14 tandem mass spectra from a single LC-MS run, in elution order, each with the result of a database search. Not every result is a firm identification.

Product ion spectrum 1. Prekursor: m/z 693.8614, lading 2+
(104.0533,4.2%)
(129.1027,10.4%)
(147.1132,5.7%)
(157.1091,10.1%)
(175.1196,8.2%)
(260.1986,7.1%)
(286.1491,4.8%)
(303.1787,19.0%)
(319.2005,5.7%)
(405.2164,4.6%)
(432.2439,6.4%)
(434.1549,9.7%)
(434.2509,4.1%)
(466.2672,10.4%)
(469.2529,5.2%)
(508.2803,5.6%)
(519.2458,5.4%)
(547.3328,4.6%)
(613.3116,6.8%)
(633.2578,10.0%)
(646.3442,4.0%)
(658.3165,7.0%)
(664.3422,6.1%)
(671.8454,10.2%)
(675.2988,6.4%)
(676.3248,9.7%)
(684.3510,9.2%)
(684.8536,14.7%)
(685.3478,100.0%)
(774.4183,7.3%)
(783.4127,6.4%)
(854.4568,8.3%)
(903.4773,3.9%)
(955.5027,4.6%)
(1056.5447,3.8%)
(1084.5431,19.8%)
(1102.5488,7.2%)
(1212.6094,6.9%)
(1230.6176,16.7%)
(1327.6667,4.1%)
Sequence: RQAQEAVATEAGR, secure, 99%
Mods: none; Bond coverage: 10 of 12; Neutral mass: 1385.708 Da
Labelled peaks:
157.1091	y1-H2O+
175.1196	y1+
286.1491	y3-NH3+
303.1787	y3+
469.2529	b9-H2O++
613.3116	b5+
684.3510	b6+
684.8536	p-H2O++
685.3478	p-NH3++
774.4183	y8+
783.4127	b7+
854.4568	b8+
903.4773	y9+
955.5027	b9+
1056.5447	a10+
1084.5431	b10+
1102.5488	y11+
1212.6094	b12+
1230.6176	y12+

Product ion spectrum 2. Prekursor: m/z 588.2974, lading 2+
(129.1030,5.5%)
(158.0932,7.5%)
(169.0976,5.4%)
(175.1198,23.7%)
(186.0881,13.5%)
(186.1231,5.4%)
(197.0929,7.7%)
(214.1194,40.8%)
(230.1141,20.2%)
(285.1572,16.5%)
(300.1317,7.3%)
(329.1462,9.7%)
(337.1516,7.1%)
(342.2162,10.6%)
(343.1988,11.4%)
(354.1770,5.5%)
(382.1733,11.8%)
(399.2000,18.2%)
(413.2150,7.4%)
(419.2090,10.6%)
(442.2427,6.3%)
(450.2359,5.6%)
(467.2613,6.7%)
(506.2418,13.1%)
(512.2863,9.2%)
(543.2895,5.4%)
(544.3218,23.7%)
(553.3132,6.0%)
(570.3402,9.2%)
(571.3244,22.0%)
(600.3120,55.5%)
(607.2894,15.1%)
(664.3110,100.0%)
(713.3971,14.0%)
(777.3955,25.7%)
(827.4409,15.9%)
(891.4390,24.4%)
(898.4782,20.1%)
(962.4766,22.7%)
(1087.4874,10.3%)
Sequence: VNANIGTSPM(+15.99)R, secure, 99%
Mods: oxidation on M10; Bond coverage: 8 of 10; Neutral mass: 1174.580 Da
Labelled peaks:
158.0932	y1-NH3+
175.1198	y1+
186.0881	int(NA)
186.1231	a2+
197.0929	b2-NH3+
214.1194	b2+
285.1572	b3+
300.1317	int(NAN)
382.1733	b4-NH3+
399.2000	b4+
413.2150	int(NANI)
419.2090	y3+
442.2427	y4-CH4SO+
506.2418	y4+
512.2863	b5+
543.2895	y5-CH4SO+
600.3120	y6-CH4SO+
607.2894	y5+
664.3110	y6+
713.3971	y7-CH4SO+
777.3955	y7+
827.4409	y8-CH4SO+
891.4390	y8+
898.4782	y9-CH4SO+
962.4766	y9+

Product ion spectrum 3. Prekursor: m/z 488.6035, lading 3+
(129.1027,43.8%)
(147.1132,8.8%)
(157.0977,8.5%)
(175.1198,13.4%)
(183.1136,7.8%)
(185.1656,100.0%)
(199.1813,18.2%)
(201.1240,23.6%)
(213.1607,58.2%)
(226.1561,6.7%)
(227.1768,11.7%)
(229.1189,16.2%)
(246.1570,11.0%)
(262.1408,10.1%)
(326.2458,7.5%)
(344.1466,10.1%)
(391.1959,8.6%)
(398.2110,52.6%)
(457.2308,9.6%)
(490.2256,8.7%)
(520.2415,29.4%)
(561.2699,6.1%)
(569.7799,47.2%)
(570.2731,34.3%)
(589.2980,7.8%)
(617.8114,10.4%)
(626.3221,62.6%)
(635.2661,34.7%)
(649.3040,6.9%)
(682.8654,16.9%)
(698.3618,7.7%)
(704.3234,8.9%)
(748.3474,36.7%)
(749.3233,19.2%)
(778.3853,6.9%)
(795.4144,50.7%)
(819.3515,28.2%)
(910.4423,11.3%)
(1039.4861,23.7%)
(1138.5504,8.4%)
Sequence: VLIVEDPKGNHDK, secure, 99%
Mods: none; Bond coverage: 9 of 12; Neutral mass: 1462.789 Da
Labelled peaks:
129.1027	y1-H2O+
147.1132	y1+
185.1656	a2+
199.1813	int(LI-CO)
201.1240	int(VE-CO)
213.1607	b2+
226.1561	int(PK)
227.1768	int(LI)
229.1189	int(VE)
262.1408	y2+
326.2458	b3+
344.1466	int(VED)
398.2110	y7++
457.2308	int(IVED)
520.2415	y9++
561.2699	y10-NH3++
569.7799	y10++
617.8114	y11-NH3++
626.3221	y11++
649.3040	int(PKGNHD)
682.8654	y12++
698.3618	y6+
778.3853	y7-NH3+
795.4144	y7+
910.4423	y8+
1039.4861	y9+
1138.5504	y10+
Looks chimeric with: GVDDVEDAR, 2+, precursor 488.23. Ions: b2+ 157.0977, y1+ 175.1198, y2+ 246.1570, y4+ 490.2256, y5+ 589.2980, y6+ 704.3234, y7+ 819.3515

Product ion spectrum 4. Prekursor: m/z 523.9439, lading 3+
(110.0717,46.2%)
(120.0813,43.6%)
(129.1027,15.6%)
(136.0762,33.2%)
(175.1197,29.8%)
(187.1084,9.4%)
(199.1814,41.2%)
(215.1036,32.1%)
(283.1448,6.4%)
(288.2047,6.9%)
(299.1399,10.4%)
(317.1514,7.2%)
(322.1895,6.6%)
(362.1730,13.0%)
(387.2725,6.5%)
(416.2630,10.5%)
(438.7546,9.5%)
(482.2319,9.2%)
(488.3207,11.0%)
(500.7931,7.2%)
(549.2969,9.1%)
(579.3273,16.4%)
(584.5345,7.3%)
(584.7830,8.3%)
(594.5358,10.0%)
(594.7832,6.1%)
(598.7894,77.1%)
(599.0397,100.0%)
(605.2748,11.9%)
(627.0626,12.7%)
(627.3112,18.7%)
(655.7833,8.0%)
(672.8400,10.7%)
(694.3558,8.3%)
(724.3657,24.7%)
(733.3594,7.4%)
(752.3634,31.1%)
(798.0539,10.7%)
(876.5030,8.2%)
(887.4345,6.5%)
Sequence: TQMLPPPPKEEFR, uncertain, 50%; alternatively VPLDEKYGSEYIR selected as M+1, outside chance, 15%
The evidence is split between these peptides.
Neutral mass: 1568.810 Da
Labelled peaks for the leading candidate:
120.0813	immonium F
175.1197	y1+
322.1895	y2+

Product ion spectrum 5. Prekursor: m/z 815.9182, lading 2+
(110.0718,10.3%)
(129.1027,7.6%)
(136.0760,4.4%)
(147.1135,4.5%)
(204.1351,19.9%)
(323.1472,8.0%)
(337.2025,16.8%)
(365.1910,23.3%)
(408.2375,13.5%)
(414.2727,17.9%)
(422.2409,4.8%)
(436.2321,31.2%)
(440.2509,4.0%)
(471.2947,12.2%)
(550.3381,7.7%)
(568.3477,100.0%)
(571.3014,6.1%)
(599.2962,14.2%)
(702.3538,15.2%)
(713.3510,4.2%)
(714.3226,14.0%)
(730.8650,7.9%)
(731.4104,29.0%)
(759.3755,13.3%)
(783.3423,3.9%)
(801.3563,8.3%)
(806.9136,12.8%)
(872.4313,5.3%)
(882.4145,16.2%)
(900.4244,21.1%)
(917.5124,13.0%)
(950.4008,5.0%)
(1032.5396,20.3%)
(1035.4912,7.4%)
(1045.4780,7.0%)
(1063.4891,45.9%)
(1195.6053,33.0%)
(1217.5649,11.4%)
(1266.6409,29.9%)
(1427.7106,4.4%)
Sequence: IGGHAYDSVYPGPIGK, secure, 99%
Mods: none; Bond coverage: 14 of 15; Neutral mass: 1629.822 Da
Labelled peaks:
110.0718	immonium H
129.1027	y1-H2O+
136.0760	immonium Y
147.1135	y1+
204.1351	y2+
323.1472	int(GGHA)
337.2025	a4+
365.1910	b4+
408.2375	a5+
414.2727	y4+
422.2409	int(PGPIG)
436.2321	b5+
471.2947	y5+
568.3477	y6+
571.3014	a6+
599.2962	b6+
702.3538	y13++
714.3226	b7+
730.8650	y14++
731.4104	y7+
759.3755	y15++
783.3423	b8-H2O+
801.3563	b8+
806.9136	p-H2O++
872.4313	a9+
882.4145	b9-H2O+
900.4244	b9+
917.5124	y9+
1032.5396	y10+
1035.4912	a10+
1045.4780	b10-H2O+
1063.4891	b10+
1195.6053	y11+
1217.5649	b12+
1266.6409	y12+
1427.7106	b14+

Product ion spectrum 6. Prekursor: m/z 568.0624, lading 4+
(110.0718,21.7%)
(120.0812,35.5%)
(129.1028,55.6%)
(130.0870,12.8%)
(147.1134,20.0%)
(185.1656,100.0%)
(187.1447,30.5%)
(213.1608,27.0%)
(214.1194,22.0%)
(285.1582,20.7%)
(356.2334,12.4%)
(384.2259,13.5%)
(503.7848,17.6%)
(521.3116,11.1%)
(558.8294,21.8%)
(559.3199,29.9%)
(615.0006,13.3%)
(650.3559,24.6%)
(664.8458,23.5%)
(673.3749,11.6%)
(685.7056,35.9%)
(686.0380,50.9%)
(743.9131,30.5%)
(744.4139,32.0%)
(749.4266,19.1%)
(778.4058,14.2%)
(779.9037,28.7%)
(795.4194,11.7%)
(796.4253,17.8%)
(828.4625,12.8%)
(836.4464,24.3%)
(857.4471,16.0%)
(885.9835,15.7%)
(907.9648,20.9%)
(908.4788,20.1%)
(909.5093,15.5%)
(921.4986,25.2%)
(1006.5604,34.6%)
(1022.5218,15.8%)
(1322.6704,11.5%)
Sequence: KGVAVTSANIHGTHFVEGFGIK, probable, 90%
Mods: none; Bond coverage: 10 of 21; Neutral mass: 2268.220 Da
Labelled peaks:
110.0718	immonium H
120.0812	immonium F
129.1028	y1-H2O+
130.0870	y1-NH3+
147.1134	y1+
356.2334	b4+
521.3116	y5+
559.3199	b12-H2O++
650.3559	y6+
664.8458	y12++
749.4266	y7+
778.4058	y14++
828.4625	b9+
857.4471	y16++
907.9648	y17++

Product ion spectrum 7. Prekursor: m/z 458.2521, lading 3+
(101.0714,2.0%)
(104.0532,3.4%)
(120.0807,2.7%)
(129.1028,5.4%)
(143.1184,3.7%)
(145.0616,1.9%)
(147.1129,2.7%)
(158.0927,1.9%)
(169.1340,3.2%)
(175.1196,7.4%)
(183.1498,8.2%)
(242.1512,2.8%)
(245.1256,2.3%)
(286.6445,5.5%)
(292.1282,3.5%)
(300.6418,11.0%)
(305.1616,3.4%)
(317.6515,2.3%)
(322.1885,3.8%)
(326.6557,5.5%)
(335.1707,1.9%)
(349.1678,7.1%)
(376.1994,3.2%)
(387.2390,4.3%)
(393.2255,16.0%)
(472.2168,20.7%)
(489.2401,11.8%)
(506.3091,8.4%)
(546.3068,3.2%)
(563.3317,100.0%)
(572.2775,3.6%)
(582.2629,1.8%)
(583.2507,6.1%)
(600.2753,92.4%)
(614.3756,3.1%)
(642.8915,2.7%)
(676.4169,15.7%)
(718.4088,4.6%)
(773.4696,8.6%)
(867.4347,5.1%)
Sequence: AREDQPLGLAFR, secure, 99%
Mods: none; Bond coverage: 8 of 11; Neutral mass: 1371.734 Da
Labelled peaks:
101.0714	immonium Q
120.0807	immonium F
158.0927	y1-NH3+
175.1196	y1+
242.1512	int(GLA)
292.1282	b5-NH3++
300.6418	b5++
305.1616	y2-NH3+
322.1885	y2+
349.1678	b6++
376.1994	y3-NH3+
387.2390	y7++
393.2255	y3+
472.2168	b4+
506.3091	y4+
546.3068	y5-NH3+
563.3317	y5+
572.2775	a5+
582.2629	b5-H2O+
583.2507	b5-NH3+
600.2753	b5+
676.4169	y6+
773.4696	y7+
867.4347	b8+

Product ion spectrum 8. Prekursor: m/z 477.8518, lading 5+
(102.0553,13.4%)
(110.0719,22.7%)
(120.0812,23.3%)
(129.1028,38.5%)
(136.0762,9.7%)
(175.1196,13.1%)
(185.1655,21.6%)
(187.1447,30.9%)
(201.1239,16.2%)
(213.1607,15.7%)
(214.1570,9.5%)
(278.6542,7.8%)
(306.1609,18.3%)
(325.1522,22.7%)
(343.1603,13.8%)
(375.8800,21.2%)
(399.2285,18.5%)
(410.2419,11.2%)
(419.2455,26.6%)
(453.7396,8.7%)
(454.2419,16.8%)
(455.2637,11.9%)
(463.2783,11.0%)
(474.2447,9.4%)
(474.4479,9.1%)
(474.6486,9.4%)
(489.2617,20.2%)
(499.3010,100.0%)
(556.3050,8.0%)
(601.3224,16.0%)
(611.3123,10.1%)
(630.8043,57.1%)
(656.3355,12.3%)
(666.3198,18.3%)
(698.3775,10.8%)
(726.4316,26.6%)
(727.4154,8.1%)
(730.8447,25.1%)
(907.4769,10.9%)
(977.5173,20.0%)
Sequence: AGRDLAEREFDAEKVAAHIMR, probable, 90%
Mods: none; Bond coverage: 9 of 20; Neutral mass: 2384.223 Da
Labelled peaks:
102.0553	immonium E
110.0719	immonium H
120.0812	immonium F
175.1196	y1+
278.6542	y4++
306.1609	y2+
375.8800	y10+++
399.2285	y7++
419.2455	y3+
463.2783	y8++
474.2447	p-H2O^5
474.4479	p-NH3^5
474.6486	p-NH3^5 iso1
556.3050	y4+
630.8043	b11++
656.3355	b18+++
666.3198	b12++
698.3775	y6+
730.8447	b13++

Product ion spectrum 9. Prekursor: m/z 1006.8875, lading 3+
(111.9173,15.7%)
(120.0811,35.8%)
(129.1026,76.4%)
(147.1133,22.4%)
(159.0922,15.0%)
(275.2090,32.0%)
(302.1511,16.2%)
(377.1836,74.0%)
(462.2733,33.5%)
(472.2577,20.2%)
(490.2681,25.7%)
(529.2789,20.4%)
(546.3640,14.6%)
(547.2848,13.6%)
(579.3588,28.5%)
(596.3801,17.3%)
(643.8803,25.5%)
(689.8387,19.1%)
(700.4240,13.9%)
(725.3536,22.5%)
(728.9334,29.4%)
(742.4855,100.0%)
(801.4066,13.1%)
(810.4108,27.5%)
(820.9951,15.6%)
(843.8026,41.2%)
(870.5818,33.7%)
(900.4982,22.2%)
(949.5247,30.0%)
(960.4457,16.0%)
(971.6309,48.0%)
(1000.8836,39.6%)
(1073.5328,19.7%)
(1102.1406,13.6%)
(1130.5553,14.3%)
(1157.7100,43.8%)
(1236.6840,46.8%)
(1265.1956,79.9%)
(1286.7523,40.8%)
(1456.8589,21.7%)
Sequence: ATFGIGPGDKATFDALGIEWTKPVGTIKK, secure, 99%
Mods: none; Bond coverage: 18 of 28; Neutral mass: 3017.641 Da
Labelled peaks:
120.0811	immonium F
129.1026	y1-H2O+
147.1133	y1+
159.0922	immonium W
275.2090	y2+
302.1511	b3-H2O+
377.1836	b4+
462.2733	a5+
472.2577	b5-H2O+
490.2681	b5+
529.2789	b6-H2O+
546.3640	y5+
547.2848	b6+
579.3588	y10++
596.3801	int(PVGTIK)
643.8803	y11++
689.8387	b14++
700.4240	y12++
725.3536	b15++
728.9334	y13++
742.4855	y7+
801.4066	b17-H2O++
810.4108	b17++
820.9951	y15++
870.5818	y8+
900.4982	y26+++
949.5247	y27+++
971.6309	y9+
1000.8836	p-H2O+++
1102.1406	y20++
1157.7100	y10+
1236.6840	y23++
1265.1956	y24++
1286.7523	y11+
1456.8589	y13+

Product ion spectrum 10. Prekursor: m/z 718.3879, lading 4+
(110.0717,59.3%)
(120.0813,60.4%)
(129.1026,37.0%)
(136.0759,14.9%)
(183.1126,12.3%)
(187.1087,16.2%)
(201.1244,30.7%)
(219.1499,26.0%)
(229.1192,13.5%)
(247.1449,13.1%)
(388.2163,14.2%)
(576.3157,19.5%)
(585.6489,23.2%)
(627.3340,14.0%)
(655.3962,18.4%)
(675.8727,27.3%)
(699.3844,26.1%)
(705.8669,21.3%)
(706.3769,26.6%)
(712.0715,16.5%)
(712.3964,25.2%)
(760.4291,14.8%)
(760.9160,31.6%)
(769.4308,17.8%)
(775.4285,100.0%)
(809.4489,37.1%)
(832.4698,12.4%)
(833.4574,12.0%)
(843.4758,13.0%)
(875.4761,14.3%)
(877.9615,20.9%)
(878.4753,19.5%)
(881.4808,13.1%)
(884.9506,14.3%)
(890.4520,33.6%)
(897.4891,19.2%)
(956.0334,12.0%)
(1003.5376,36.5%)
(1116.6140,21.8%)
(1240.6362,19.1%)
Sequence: VFEEKQELLHPAVPHLLDPAVWFR, probable, 90%
Mods: none; Bond coverage: 10 of 23; Neutral mass: 2869.522 Da
Labelled peaks:
110.0717	immonium H
120.0813	immonium F
201.1244	int(LD-CO)
219.1499	a2+
229.1192	int(LD)
247.1449	b2+
388.2163	y6++
576.3157	int(PHLLD)
585.6489	b15+++
627.3340	b10++
675.8727	y11++
699.3844	b18+++
760.9160	b13++
775.4285	y6+
809.4489	b14++
832.4698	y21+++
875.4761	y22+++
877.9615	b15++
890.4520	y7+
1003.5376	y8+
1116.6140	b9+

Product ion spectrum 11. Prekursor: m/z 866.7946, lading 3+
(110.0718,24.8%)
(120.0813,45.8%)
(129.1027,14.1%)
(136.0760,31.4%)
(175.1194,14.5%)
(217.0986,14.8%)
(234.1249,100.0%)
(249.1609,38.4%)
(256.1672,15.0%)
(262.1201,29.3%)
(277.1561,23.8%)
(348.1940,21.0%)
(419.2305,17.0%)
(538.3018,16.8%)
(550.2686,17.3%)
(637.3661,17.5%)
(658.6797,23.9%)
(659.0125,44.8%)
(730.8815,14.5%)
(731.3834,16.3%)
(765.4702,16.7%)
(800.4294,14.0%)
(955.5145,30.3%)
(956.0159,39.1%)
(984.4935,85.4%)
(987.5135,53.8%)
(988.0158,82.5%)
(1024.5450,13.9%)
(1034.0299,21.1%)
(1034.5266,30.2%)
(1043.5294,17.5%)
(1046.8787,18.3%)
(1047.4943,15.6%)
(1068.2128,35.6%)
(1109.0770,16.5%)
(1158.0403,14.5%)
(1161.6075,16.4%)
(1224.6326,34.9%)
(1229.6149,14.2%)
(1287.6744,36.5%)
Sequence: LYAALVPFYAAMPFKDQPTEGLR, probable, 90%
Mods: none; Bond coverage: 8 of 22; Neutral mass: 2597.362 Da
Labelled peaks:
120.0813	immonium F
136.0760	immonium Y
175.1194	y1+
249.1609	a2+
256.1672	int(AAL)
277.1561	b2+
348.1940	b3+
419.2305	b4+
550.2686	int(PFYAA)
800.4294	y7+
984.4935	y17++
1034.0299	y18++
1034.5266	y18++ iso1
1161.6075	y21++
1287.6744	y11+
Looks chimeric with: NFGSWLYHEILEPGVLM(+15.99)HVAESGDKVYTVR, 4+, precursor 866.43. Ions: b2+ 262.1201, y4+ 538.3018, y5+ 637.3661, y6+ 765.4702, y9+ 1024.5450, y11+ 1224.6326

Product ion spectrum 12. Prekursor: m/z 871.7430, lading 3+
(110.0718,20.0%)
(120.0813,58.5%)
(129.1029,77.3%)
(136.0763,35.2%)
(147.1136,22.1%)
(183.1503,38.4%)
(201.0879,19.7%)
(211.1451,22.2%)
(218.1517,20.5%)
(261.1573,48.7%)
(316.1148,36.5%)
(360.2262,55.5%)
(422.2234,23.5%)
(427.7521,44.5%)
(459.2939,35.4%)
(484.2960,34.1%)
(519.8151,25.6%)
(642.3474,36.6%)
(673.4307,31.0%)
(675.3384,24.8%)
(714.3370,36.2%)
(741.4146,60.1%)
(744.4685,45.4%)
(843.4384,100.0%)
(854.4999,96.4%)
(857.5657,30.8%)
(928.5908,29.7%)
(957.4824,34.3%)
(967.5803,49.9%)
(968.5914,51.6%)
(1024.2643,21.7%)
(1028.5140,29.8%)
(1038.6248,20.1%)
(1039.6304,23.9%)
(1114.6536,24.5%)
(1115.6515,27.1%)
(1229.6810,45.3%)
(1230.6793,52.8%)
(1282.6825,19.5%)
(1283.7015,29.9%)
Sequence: MLTEDAALFEGMFEANPASQDAVR, uncertain, 60%
Neutral mass: 2612.207 Da
Labelled peaks:
120.0813	immonium F
422.2234	y8++
843.4384	y8+
957.4824	y9+
1028.5140	y10+
Looks chimeric with: M(+15.99)QRPLVIIAEDVDGEALATLVVNK, 3+, precursor 870.82. Ions: y1+ 147.1136, y2+ 261.1573, y3+ 360.2262, y4+ 459.2939, b5+ 642.3474, y6+ 673.4307, b6+ 741.4146, y7+ 744.4685, b7+ 854.4999, y9+ 928.5908, b8+ 967.5803, b9+ 1038.6248, y11+ 1114.6536, y12+ 1229.6810

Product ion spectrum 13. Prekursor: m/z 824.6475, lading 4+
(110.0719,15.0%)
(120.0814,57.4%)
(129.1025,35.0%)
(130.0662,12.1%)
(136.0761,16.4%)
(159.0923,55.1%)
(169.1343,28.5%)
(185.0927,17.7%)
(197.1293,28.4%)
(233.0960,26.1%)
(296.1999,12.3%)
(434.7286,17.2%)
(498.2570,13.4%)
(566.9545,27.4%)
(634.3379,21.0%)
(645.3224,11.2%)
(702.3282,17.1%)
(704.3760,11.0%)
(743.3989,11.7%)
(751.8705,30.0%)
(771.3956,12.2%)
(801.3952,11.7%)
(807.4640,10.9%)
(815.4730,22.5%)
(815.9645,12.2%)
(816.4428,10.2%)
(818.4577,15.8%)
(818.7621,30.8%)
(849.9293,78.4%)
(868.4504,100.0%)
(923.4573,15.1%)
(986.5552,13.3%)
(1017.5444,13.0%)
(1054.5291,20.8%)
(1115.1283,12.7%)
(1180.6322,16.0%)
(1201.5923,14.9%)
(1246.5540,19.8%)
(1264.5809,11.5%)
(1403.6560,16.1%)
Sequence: EMGTDAAGHPSPLWFPVVSDFWPHGAVTMR, probable, 90%
Mods: none; Bond coverage: 11 of 29; Neutral mass: 3294.561 Da
Labelled peaks:
110.0719	immonium H
120.0814	immonium F
159.0923	immonium W
169.1343	int(PV-CO)
185.0927	int(PS)
197.1293	int(PV)
233.0960	a2+
296.1999	int(PVV)
434.7286	y8++
498.2570	int(PVVSD)
566.9545	y15+++
634.3379	y6+
645.3224	int(PVVSDF)
702.3282	y12++
751.8705	y13++
771.3956	y7+
801.3952	y14++
849.9293	y15++
868.4504	y8+
923.4573	y16++
1054.5291	y9+
1201.5923	y10+
1246.5540	b13-H2O+
1264.5809	b13+
1403.6560	y12+

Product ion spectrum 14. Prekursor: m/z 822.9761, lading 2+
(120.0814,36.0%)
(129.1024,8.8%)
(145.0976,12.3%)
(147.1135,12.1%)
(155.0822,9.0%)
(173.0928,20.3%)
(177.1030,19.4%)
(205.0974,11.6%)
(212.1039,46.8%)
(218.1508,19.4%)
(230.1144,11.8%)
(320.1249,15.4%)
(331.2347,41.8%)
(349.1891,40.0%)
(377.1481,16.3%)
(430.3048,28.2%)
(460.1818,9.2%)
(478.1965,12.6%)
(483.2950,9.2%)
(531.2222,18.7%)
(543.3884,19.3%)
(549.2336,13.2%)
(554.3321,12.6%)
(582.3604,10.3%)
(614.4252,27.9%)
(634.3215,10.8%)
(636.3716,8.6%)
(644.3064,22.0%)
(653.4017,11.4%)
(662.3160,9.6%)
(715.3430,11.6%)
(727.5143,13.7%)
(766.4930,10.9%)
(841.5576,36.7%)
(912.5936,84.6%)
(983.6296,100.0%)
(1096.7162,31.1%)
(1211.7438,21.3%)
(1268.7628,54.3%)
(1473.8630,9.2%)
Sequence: ATGFGDLAANIALVLAK, secure, 99%
Mods: none; Bond coverage: 15 of 16; Neutral mass: 1643.938 Da
Labelled peaks:
120.0814	immonium F
129.1024	y1-H2O+
145.0976	a2+
147.1135	y1+
155.0822	b2-H2O+
173.0928	b2+
177.1030	int(GF-CO)
205.0974	int(GF)
212.1039	b3-H2O+
218.1508	y2+
230.1144	b3+
320.1249	int(FGD)
331.2347	y3+
377.1481	int(GFGD)
430.3048	y4+
531.2222	b6-H2O+
543.3884	y5+
549.2336	b6+
614.4252	y6+
634.3215	a7+
644.3064	b7-H2O+
662.3160	b7+
715.3430	b8-H2O+
727.5143	y7+
841.5576	y8+
912.5936	y9+
983.6296	y10+
1096.7162	y11+
1211.7438	y12+
1268.7628	y13+

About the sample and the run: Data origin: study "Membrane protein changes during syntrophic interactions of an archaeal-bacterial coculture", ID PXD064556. The study's record names Nitratidesulfovibrio vulgaris str. Hildenborough and Methanococcus maripaludis S2. Sample details: material: whole cells; medium: CCMA medium, anaerobic, 37 °C; time: stationary phase. The proteins had been digested by trypsin. Mass spectrometer Orbitrap Exploris 480, fragmentation HCD.